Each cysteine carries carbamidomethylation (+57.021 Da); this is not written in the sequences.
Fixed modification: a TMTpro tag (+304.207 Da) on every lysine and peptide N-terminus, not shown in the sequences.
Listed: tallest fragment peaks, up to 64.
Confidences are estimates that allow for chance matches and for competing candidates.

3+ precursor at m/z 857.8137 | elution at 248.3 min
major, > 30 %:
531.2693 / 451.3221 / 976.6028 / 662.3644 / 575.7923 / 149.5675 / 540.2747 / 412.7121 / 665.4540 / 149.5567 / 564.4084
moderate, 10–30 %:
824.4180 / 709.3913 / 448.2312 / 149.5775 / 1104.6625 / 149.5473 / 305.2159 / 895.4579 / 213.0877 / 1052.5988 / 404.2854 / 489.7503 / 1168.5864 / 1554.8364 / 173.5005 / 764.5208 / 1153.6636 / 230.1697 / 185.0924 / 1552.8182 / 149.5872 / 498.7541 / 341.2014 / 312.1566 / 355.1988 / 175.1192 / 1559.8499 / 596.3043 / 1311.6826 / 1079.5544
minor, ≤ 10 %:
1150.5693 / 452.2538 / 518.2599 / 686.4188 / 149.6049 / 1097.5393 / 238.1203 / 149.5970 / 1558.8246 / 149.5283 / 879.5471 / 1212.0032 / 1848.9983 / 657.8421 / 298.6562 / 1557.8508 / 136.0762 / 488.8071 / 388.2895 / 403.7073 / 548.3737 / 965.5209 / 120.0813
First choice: M(ox)SGIDATTALSVGAPDVTLK, 0.99
Monoisotopic mass: 2570.4123 Da; Mass error: +2.7 ppm; Matched intensity: 36%; Backbone bonds with an ion: 14 of 19; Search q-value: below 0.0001; Protein: AHNAK nucleoprotein (Ahnak, E9Q616); Neutral mass: 2570.419 Da
Marked peaks: whole tag = 305.22, PDV internal = 312.16, y1+ = 451.32, b1+ = 452.25, y6++ = 488.81, y2+ = 564.41, b3+ = 596.30, y3+ = 665.45, b4+ = 709.39, y4+ = 764.52, b5+ = 824.42, y5+ = 879.55, b6+ = 895.46, y6+ = 976.60, b8-H2O+ = 1079.55, b8+ = 1097.54, y8+ = 1104.66, b9-H2O+ = 1150.57, b9+ = 1168.59

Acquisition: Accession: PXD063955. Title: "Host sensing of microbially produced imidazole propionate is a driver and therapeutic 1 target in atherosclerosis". Organism of origin: Mus musculus. The proteins underwent trypsin digestion. The peptide ions were fragmented by HCD; the mass spectrometer was Orbitrap Fusion.